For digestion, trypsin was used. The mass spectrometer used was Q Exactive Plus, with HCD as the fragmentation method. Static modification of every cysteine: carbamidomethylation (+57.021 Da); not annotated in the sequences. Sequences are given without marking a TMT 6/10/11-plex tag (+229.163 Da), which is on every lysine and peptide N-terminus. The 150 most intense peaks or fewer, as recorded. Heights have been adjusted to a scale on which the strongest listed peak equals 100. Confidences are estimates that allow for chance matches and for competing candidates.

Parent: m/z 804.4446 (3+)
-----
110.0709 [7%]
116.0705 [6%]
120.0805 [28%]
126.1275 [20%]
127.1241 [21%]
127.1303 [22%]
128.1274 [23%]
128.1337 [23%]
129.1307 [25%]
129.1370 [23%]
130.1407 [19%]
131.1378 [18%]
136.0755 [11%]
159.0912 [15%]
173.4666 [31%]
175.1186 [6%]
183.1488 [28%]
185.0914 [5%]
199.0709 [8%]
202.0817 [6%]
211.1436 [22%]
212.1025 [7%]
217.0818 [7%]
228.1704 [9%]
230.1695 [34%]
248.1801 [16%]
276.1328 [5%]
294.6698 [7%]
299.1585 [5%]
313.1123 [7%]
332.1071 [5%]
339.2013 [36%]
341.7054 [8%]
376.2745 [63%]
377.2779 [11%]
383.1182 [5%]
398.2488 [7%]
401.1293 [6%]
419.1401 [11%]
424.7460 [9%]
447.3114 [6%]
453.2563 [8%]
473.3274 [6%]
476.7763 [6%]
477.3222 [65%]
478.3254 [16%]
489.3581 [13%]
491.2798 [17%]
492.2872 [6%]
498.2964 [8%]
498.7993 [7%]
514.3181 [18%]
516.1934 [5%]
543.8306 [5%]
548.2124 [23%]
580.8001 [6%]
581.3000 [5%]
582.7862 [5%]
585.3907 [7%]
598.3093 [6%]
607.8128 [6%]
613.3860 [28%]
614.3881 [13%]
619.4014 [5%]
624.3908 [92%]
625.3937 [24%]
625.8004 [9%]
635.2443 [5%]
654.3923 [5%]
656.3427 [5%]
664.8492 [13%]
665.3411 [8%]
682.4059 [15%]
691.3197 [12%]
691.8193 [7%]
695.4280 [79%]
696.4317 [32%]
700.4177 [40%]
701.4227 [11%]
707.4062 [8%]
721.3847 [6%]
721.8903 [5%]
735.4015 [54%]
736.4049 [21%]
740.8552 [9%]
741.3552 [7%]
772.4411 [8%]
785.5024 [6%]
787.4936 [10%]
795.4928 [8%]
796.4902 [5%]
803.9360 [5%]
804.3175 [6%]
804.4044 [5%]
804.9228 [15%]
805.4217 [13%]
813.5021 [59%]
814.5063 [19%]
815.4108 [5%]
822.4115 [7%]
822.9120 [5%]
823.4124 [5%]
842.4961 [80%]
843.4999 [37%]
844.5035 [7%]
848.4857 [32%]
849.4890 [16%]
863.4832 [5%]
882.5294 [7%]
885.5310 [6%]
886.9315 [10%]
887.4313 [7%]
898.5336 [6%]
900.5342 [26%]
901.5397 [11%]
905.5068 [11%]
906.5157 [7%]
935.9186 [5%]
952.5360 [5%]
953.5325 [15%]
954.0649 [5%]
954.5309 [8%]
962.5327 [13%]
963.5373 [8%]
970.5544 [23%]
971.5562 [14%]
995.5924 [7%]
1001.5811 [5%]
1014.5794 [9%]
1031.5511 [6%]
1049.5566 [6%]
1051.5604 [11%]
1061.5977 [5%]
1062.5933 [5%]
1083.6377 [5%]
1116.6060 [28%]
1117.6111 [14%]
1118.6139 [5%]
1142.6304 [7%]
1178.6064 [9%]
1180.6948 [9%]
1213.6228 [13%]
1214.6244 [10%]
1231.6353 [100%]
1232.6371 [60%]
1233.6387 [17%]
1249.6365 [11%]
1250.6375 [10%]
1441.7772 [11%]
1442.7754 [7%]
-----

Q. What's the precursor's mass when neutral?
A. Neutral mass: 2410.312 Da; formula: (m/z − 1.00728) × 3.

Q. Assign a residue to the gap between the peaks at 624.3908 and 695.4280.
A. That is a gap of 71.0372, so it matches alanine (A) (residue mass 71.0371).

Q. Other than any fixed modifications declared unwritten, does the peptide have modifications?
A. No, none to report.

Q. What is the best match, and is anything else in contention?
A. {"GLNVSLSTDDPLQFAFTK": 0.99}

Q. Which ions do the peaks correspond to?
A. {"120.0805": "immonium F", "126.1275": "reporter ion", "127.1241": "reporter ion", "127.1303": "reporter ion", "128.1274": "reporter ion", "128.1337": "reporter ion", "129.1307": "reporter ion", "129.1370": "reporter ion", "130.1407": "reporter ion", "131.1378": "reporter ion", "183.1488": "int(PL-28)", "199.0709": "int(TD-18)", "211.1436": "int(PL)", "217.0818": "int(TD)", "230.1695": "whole tag", "276.1328": "int(QF)", "332.1071": "int(TDD)", "339.2013": "int(PLQ)", "376.2745": "y1", "377.2779": "y1 13C", "419.1401": "int(STDD)", "476.7763": "y6-18(2+)", "477.3222": "y2", "478.3254": "y2 13C", "514.3181": "b3", "585.3907": "a4", "613.3860": "b4", "614.3881": "b4 13C", "624.3908": "y3", "625.3937": "y3 13C", "682.4059": "b5-18", "695.4280": "y4", "696.4317": "y4 13C", "700.4177": "b5", "701.4227": "b5 13C", "785.5024": "a6", "795.4928": "b6-18", "796.4902": "b6-18 13C", "813.5021": "b6", "814.5063": "b6 13C", "842.4961": "y5", "843.4999": "y5 13C", "844.5035": "y5 13C2", "882.5294": "b7-18", "900.5342": "b7", "901.5397": "b7 13C", "952.5360": "y6-18", "953.5325": "y6-17", "954.5309": "y6-17 13C", "970.5544": "y6", "971.5562": "y6 13C", "1001.5811": "b8", "1083.6377": "y7", "1116.6060": "b9", "1117.6111": "b9 13C", "1118.6139": "b9 13C2", "1180.6948": "y8", "1213.6228": "b10-18", "1214.6244": "b10-18 13C", "1231.6353": "b10", "1232.6371": "b10 13C", "1233.6387": "b10 13C2", "1441.7772": "b12", "1442.7754": "b12 13C"}

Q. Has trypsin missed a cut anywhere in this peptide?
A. The peptide contains none.

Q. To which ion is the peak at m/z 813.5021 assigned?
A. For m/z 813.5021, the assignment is b6: the first 6 residues (GLNVSL), charge 1+.

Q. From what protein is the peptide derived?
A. AMP deaminase (CTHT_0003200, G0RZJ7, Chaetomium thermophilum), residues 858 to 875.

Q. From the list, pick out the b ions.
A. b3, b4, b5, b6, b7, b8, b9, b10 and b12.